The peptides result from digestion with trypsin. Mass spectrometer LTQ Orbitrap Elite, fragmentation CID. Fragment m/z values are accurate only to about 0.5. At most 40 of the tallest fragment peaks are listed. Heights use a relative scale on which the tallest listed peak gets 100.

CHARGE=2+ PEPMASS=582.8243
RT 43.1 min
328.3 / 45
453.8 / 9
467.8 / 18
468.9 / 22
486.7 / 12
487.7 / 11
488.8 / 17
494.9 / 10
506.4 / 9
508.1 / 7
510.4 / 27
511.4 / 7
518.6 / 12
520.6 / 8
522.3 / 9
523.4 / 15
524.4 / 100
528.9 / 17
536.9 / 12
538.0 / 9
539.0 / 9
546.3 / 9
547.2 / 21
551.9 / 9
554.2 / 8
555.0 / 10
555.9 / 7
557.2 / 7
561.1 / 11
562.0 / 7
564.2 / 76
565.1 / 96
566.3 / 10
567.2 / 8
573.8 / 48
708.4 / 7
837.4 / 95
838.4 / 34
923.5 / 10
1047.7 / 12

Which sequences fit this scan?
GAIYRFEPLV (prob. 99%)

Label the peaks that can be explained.
328.3,y(3)
923.5,y(7)
554.2,y(9)²⁺
708.4,b(6)
837.4,b(7)
467.8,b(8)²⁺
1047.7,b(9)
524.4,b(9)²⁺
573.8,parent-H2O²⁺
838.4,b(7)+i

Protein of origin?
VOC family protein (D7S40_09040, A0A641A6Z0), residues 245 to 254 (not unique: other genes encoding it, 9).

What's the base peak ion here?
Peak at m/z 524.4, assigned b(9)²⁺: the first 9 residues (GAIYRFEPL), charge 2+.